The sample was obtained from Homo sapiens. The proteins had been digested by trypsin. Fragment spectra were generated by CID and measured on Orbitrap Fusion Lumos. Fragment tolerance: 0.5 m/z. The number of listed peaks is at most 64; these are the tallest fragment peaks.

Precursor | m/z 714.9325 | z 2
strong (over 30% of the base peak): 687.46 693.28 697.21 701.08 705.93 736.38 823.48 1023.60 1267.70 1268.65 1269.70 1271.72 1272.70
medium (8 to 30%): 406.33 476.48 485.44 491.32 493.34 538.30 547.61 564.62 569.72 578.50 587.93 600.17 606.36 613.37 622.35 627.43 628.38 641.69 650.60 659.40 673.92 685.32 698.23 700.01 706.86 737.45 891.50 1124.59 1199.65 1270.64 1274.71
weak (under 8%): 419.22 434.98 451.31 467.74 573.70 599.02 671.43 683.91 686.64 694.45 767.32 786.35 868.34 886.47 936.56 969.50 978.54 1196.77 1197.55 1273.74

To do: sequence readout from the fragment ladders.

The precursor ion (m/z 714.9325, charge 2+) has a neutral mass of 1427.850 Da.

y-ion series, C-terminus onward, starting at 19.018 (water plus a proton):
y1 451.31: +432.29 = K(+304.21)
y2 538.30: +86.99 = S
y4 736.38: +198.08 = perhaps P + T, or V + V (order unknown)
y5 823.48: +87.10 = S
y6 936.56: +113.08 = L/I
y7 1023.60: +87.04 = S
Gap from the last y ion to MH+: 405.26 = T with the terminal +304.21

For the b series, read from the N-terminus and start from a proton (1.007):
b1 406.33: +405.32 = T with the terminal +304.21
b2 493.34: +87.01 = S
b3 606.36: +113.02 = L/I
b4 693.28: +86.92 = S
b6 891.50: +198.22 = perhaps P + T, or V + V (order unknown)
b7 978.54: +87.04 = S
MH+ less water exceeds the last b ion by 432.31, corresponding to K(+304.21)

Result: (+304.21)-TSLS<198.22>SK(+304.21), incomplete where a mass is shown. I and L are not distinguished.

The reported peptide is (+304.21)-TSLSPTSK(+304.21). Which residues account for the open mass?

PT weighs 198.100, for the gap of 198.22.
The peptide's calculated mass is 1427.848 Da.

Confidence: 0.98
Annotation:
y1	451.31
y2	538.30
y4	736.38
y5	823.48
y6	936.56
y7	1023.60
b1	406.33
b2	493.34
b3	606.36
b4	693.28
b6	891.50
b7	978.54
y3-NH3	622.35
a3	578.50
prec-H2O^2	705.93
b4 13C	694.45
y4 13C	737.45